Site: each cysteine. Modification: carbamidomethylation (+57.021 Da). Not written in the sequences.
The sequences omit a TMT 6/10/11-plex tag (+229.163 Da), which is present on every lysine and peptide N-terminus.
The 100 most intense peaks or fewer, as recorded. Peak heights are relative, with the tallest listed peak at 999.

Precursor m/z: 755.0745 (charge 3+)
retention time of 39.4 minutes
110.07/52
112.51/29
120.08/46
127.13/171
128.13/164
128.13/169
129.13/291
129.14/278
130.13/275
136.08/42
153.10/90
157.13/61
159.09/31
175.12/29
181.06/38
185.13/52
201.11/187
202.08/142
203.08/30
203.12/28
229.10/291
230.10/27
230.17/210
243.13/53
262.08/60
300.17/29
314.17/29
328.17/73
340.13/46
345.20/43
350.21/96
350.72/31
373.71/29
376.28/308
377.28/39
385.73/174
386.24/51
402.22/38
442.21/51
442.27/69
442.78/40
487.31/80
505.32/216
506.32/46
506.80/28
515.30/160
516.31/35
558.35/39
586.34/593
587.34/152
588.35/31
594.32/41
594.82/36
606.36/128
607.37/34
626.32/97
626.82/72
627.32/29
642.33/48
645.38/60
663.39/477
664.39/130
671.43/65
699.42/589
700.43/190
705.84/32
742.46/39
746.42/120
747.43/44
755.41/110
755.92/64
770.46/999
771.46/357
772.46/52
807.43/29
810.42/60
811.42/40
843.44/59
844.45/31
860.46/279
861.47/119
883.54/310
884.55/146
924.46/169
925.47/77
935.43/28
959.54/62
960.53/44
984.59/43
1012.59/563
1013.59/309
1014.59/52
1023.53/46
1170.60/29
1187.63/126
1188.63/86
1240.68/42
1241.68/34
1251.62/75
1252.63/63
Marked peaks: [(376.28, "y1 +K"), (505.32, "y2 +E"), (606.36, "y3 +T"), (663.39, "y4 +G"), (810.42, "y5 +M(+15.99)"), (924.46, "y6 +N"), (1023.53, "y7 +V"), (1251.62, "y9 +PM"), (626.32, "y9++"), (345.20, "b1 +D"), (402.22, "b2 +G"), (515.30, "b3 +L"), (586.34, "b4 +A"), (699.42, "b5 +I"), (770.46, "b6 +A"), (883.54, "b7 +I"), (1012.59, "b8 +E"), (1240.68, "b10 +PM"), (588.35, "y3-H2O"), (645.38, "y4-H2O"), (746.42, "y5-CH4SO"), (860.46, "y6-CH4SO"), (959.54, "y7-CH4SO"), (1187.63, "y9-CH4SO"), (594.32, "y9-CH4SO++"), (487.31, "a3"), (558.35, "a4"), (671.43, "a5"), (742.46, "a6"), (984.59, "a8"), (157.13, "int LA-CO"), (185.13, "int LA"), (201.11, "int PM-CO"), (229.10, "int PM"), (243.13, "int IE"), (262.08, "int NM(+15.99)"), (314.17, "int AIE"), (328.17, "int PMV"), (442.21, "int PMVN"), (230.17, "whole tag"), (127.13, "reporter"), (128.13, "reporter"), (128.13, "reporter"), (129.13, "reporter"), (129.14, "reporter"), (130.13, "reporter"), (230.10, "int PM M+1"), (377.28, "y1 M+1"), (506.32, "y2 M+1"), (516.31, "b3 M+1"), (587.34, "b4 M+1"), (594.82, "y9-CH4SO++ M+1"), (607.37, "y3 M+1"), (626.82, "y9++ M+1"), (627.32, "y9++ M+2"), (664.39, "y4 M+1"), (700.43, "b5 M+1"), (747.43, "y5-CH4SO M+1"), (771.46, "b6 M+1"), (772.46, "b6 M+2"), (811.42, "y5 M+1"), (861.47, "y6-CH4SO M+1"), (884.55, "b7 M+1"), (925.47, "y6 M+1"), (960.53, "y7-CH4SO M+1"), (1013.59, "b8 M+1"), (1014.59, "b8 M+2"), (1188.63, "y9-CH4SO M+1"), (1241.68, "b10 M+1"), (1252.63, "y9 M+1")]
Candidate sequences:
#1 DGLAIAIEPMVNM(+15.99)GTEK, 0.99
Modified residues: oxidation on M13; Elemental formula: C92[13C]8H169N21[15N]2O31S2; Calculated mass: 2262.2005 Da; Bond coverage: 15 of 16; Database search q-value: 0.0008; Protein: Methionine aminopeptidase (map, A0A411DTG9); Measured neutral mass: 2262.202 Da

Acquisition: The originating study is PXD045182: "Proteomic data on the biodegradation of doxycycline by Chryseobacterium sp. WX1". The analysed material came from Chryseobacterium sp. P567. Sample conditions: strain: WX1; material: cells; time: 24 h; medium: doxycycline degradation medium. Cleaved with trypsin. Recorded with HCD fragmentation (instrument: Orbitrap Exploris 480).